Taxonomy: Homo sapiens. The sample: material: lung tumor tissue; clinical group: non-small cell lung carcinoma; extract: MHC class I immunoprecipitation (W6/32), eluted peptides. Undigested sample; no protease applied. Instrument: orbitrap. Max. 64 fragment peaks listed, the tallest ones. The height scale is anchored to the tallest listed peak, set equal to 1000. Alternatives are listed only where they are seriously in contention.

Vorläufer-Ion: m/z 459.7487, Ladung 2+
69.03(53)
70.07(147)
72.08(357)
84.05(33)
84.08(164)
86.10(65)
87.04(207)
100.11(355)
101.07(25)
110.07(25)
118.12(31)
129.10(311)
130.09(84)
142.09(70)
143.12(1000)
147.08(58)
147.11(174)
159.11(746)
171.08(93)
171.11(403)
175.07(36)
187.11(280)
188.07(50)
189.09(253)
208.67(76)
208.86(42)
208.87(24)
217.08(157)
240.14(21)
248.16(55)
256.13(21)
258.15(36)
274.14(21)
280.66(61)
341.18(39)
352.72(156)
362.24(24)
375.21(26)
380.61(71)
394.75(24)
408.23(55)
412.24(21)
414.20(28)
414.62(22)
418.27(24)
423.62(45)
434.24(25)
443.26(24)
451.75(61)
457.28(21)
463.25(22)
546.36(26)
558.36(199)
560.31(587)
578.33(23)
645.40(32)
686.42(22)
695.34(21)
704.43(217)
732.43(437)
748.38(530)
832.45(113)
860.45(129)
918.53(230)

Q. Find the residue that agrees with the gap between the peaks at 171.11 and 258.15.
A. Peak-to-peak difference 87.04; matches serine (S), residue mass 87.03.

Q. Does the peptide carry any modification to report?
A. No, there is none to report.

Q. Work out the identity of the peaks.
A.
147.11: y1 +K
463.25: y4 +STQ
560.31: y5 +P
280.66: y5(2+)
748.38: y7 +ST
171.11: b2 +AV
258.15: b3 +S
129.10: y1-H2O
130.09: y1-NH3
240.14: b3-H2O
341.18: b4-H2O
143.12: a2
414.20: internal-PSTQ
70.07: imm(P)
72.08: imm(V)
84.05: imm(Q-NH3)
84.08: imm(K-NH3)
101.07: imm(Q)

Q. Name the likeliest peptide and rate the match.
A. AVSTPSTQK
Match confidence: 98%
Another precursor seems to contribute: SVSSPVKSK, charge 2, m/z 459.77; its peaks: b2 187.11, b3 274.14, y3 362.24, y5 558.36, y6 645.40, y7 732.43